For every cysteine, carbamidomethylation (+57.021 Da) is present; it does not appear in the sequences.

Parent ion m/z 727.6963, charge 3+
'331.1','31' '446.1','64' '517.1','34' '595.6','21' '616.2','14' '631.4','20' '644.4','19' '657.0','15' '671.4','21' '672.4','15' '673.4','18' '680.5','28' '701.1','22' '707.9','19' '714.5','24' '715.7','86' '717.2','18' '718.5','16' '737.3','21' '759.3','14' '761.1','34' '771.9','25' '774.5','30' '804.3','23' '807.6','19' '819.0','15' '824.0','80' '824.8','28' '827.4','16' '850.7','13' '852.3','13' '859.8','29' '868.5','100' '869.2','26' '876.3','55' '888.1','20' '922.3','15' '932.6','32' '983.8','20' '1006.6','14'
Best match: NWEGLESLYATLTSVADPSK - strong
Monoisotopic mass: 2180.0637 Da; Error: +1.5 ppm; Intensity explained: 38%; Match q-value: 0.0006; Observed mass: 2180.067 Da; Order not fixed by the main ion series: N1-E3, G4-L12, T13-S14, P18-K20
Interpreted peaks: b16++ at 868.5 | b15-H2O++ at 824.0 | y4 at 446.1 | y17++ at 876.3 | y5 at 517.1 | y3 at 331.1 | b14-H2O++ at 774.5 | y8 at 804.3 | y6 at 616.2

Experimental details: The sample was digested using trypsin. Fragmentation technique: CID. Fragment tolerance: 0.5 m/z.